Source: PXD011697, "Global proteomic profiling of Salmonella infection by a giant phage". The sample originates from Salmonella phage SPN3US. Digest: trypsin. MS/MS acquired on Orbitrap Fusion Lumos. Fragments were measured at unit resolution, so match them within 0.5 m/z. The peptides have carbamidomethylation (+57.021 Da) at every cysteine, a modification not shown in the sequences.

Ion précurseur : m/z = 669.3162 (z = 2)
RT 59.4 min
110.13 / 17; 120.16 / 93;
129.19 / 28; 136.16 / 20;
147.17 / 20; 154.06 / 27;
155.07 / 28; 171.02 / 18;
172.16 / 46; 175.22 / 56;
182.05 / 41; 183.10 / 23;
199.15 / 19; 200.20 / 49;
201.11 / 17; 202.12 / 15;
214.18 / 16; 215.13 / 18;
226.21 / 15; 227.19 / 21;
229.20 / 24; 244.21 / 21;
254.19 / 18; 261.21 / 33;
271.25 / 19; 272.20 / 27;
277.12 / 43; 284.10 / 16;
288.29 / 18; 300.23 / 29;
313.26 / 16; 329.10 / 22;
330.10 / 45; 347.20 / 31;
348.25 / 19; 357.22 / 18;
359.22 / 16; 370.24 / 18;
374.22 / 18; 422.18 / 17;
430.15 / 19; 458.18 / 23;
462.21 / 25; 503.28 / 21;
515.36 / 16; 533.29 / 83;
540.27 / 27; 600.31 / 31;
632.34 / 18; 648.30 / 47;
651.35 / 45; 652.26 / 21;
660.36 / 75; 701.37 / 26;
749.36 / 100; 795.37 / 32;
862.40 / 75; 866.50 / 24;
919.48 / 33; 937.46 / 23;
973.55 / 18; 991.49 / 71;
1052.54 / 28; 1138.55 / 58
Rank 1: GDIDAAYEEINK
Match confidence: secure
Elemental formula: C57H88N14O23 | Share of listed intensity explained: 20% | Backbone bonds with an ion: 9 of 11 | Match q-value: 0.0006 | Precursor neutral mass: 1336.618 Da
Interpreted peaks:
129.19 y1-H2O
136.16 Imm-Y
147.17 y1
155.07 b2-H2O
244.21 y2-NH3
261.21 y2
357.22 y3-NH3
374.22 y3
503.28 y4
632.34 y5
660.36 precursor-H2O++
795.37 y6
866.50 y7
937.46 y8
1052.54 y9